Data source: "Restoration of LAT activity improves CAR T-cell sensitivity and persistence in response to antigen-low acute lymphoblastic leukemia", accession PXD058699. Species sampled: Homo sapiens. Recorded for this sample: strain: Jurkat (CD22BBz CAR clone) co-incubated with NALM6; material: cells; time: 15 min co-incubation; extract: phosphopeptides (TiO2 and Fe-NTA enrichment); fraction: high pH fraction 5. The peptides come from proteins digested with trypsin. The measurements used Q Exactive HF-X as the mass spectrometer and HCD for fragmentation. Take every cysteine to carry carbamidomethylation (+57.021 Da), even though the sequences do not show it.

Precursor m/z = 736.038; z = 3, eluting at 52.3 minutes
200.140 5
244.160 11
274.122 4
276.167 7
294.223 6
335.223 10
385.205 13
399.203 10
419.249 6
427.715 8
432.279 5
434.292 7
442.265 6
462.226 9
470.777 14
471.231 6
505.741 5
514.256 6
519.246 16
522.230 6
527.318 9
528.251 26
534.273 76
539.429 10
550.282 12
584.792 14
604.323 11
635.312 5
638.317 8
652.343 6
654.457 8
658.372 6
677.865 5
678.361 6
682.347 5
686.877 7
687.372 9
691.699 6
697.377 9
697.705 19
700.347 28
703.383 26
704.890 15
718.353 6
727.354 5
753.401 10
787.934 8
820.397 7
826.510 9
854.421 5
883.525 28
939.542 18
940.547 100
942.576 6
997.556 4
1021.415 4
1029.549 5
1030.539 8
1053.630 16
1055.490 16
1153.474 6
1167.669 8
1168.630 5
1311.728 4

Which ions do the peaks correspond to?
- 294.22: y2
- 539.43: y4
- 654.46: y5
- 826.51: y7
- 883.53: y8
- 442.27: y8²⁺
- 940.55: y9
- 470.78: y9²⁺
- 1053.63: y10
- 527.32: y10²⁺
- 1167.67: y11
- 1311.73: y13
- 704.89: y14²⁺
- 419.25: b3
- 534.27: b4
- 1153.47: b10
- 787.93: y16-H3PO4²⁺
- 700.35: b6-H3PO4
- 399.20: b7-H3PO4²⁺
- 854.42: b8-H3PO4
- 427.72: b8-H3PO4²⁺
- 1021.42: b9-H2O
- 471.23: b9-H3PO4²⁺
- 1055.49: b10-H3PO4
- 528.25: b10-H3PO4²⁺
- 584.79: b11-H3PO4²⁺
- 703.38: precursor-H3PO4³⁺

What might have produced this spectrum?
- R[Label:13C(6)]QQDPS[Phospho]PGSNLGGGDDLK[Label:2H(4)]LR[Label:13C(6)], 99%

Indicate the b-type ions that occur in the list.
b3, b4 and b10.